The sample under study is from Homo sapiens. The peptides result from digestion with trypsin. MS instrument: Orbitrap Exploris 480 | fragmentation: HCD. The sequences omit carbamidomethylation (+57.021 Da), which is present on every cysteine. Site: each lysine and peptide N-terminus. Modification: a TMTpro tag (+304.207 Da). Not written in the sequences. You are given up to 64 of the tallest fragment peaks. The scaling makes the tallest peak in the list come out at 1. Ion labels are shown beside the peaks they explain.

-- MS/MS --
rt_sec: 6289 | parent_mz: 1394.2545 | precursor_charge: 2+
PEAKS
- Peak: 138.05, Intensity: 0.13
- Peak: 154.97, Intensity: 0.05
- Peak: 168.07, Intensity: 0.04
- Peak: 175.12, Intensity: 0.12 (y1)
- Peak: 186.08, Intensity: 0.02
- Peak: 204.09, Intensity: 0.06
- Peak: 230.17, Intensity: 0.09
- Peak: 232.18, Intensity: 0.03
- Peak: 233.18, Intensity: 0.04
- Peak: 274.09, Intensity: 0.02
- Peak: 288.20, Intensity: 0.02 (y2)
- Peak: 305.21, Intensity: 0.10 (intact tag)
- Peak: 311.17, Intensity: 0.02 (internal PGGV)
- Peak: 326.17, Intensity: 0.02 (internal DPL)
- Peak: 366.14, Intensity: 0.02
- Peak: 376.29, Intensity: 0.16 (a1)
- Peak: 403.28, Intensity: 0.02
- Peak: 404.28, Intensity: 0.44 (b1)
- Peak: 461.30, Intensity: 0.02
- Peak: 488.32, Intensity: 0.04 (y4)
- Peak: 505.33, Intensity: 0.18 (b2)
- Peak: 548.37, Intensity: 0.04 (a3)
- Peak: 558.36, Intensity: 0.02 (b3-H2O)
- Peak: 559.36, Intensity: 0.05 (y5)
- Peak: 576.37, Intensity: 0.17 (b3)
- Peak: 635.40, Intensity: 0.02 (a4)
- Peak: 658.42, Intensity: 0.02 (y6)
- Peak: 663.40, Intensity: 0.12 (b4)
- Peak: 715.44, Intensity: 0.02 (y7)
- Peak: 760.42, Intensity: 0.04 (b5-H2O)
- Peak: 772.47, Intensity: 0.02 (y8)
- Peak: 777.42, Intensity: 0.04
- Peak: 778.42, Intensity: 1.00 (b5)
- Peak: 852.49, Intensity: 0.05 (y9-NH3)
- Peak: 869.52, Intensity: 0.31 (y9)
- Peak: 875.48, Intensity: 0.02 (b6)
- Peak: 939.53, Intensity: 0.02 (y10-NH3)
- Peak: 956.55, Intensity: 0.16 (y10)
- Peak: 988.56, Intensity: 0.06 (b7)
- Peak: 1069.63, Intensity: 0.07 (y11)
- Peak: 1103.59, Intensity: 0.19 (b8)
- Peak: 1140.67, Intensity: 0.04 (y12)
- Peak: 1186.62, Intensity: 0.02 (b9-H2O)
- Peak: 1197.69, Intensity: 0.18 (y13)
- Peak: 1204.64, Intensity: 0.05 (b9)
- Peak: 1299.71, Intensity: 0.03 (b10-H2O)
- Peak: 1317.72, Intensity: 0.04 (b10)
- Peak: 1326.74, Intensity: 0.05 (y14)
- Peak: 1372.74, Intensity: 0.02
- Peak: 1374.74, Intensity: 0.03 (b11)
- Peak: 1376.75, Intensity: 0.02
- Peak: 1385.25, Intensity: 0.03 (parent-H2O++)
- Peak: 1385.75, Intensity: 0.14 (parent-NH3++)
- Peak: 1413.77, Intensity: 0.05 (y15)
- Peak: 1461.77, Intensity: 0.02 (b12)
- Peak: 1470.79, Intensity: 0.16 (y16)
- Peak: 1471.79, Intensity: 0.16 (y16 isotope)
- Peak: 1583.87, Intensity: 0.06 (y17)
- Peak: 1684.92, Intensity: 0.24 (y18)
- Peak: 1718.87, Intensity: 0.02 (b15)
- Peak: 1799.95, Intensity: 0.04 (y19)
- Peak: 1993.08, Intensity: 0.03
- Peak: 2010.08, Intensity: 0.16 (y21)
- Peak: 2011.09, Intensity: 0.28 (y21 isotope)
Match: VTASDPLDTLGSEGALSPGGVASLLR (firm, 99%)
Molecular formula: C114[13C]7H204N30[15N]2O42; Precursor error: -1.5 ppm; Bond coverage: 24 of 25; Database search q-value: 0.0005; Neutral mass: 2786.494 Da; Residues the ladder does not order: S23-L24